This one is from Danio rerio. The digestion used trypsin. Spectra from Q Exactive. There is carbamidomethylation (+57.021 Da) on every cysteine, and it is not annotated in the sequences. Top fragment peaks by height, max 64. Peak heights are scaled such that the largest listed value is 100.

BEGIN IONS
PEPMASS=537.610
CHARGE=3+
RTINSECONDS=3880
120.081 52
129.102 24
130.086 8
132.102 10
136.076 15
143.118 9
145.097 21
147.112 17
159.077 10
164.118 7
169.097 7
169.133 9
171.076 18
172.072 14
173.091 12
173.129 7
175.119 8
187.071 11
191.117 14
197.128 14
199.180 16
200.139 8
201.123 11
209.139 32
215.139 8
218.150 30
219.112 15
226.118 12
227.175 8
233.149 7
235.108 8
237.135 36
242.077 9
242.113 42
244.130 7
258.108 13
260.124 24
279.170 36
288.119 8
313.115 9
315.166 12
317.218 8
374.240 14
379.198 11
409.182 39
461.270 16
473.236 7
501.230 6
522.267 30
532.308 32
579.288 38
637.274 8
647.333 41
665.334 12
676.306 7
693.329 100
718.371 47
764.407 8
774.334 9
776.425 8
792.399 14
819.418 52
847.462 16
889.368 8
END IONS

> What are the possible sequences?
1. HVGDLGNVTADASGVAK (prob. 99%)

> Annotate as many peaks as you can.
y1-H2O = 129.102; y1-NH3 = 130.086; int(TA-CO) = 145.097; y1 = 147.112; int(AS) = 159.077; int(GN) = 172.072; int(TA) = 173.091; int(AD) = 187.071; y2-H2O = 200.139; y2-NH3 = 201.123; a2 = 209.139; y2 = 218.150; int(SGV-H2O) = 226.118; b2 = 237.135; int(SGV) = 244.130; int(ADA) = 258.108; int(TAD) = 288.119; y7-H2O^2+ = 315.166; y3 = 317.218; y4 = 374.240; b4 = 409.182; y5 = 461.270; b5 = 522.267; y6 = 532.308; b6 = 579.288; y7 = 647.333; a7 = 665.334; b7-NH3 = 676.306; b7 = 693.329; y8 = 718.371; a8 = 764.407; b8 = 792.399; y9 = 819.418

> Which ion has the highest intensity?
The signal at m/z 693.329 is annotated b7: the first 7 residues (HVGDLGN), charge 1+.

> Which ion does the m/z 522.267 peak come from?
Ion: b5. m/z: 522.267. Corresponds to the first 5 residues (HVGDL), charge 1+.

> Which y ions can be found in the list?
y1, y2, y3, y4, y5, y6, y7, y8 and y9.